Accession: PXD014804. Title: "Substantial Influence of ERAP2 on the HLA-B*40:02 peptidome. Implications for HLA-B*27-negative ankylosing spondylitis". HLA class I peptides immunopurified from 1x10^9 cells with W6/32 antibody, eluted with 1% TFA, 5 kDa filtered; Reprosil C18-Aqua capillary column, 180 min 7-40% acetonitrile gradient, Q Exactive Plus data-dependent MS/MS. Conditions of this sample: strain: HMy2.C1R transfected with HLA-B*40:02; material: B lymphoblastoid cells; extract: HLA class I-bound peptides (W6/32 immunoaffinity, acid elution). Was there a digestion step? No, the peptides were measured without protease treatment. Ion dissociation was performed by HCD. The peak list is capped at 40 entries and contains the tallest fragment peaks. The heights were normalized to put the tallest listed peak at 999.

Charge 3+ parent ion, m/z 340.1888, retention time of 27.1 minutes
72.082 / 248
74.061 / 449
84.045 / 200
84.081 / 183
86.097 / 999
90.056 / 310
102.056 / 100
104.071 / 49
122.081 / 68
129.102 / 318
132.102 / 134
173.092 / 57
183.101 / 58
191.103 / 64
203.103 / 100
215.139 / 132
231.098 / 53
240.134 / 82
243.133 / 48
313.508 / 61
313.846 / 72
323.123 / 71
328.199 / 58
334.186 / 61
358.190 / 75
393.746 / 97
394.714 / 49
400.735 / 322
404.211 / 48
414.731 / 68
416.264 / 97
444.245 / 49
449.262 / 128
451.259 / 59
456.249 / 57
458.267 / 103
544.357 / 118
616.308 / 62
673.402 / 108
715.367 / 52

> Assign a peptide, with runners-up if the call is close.
SERKDVLTA
Confidence: very high
Competing matches: none found

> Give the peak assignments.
{"imm(V)": 72.082, "imm(T)": 74.061, "imm(E-H2O)": 84.045, "imm(K-NH3)": 84.081, "imm(L/I)": 86.097, "y1": 90.056, "imm(E)": 102.056, "y2-H2O": 173.092, "y2": 191.103, "prec-H2O+++": 334.186, "b6++": 358.190, "b7++": 414.731, "b8-H2O++": 456.249, "b5": 616.308, "b6": 715.367}

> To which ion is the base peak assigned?
m/z 86.097 is labelled imm(L/I), which refers to the immonium ion of leucine or isoleucine.

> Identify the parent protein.
SUN domain-containing protein 1 (SUN1, O94901), residues 192 to 200.

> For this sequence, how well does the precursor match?
The m/z calculates to 340.1891, so the error is -0.9 ppm.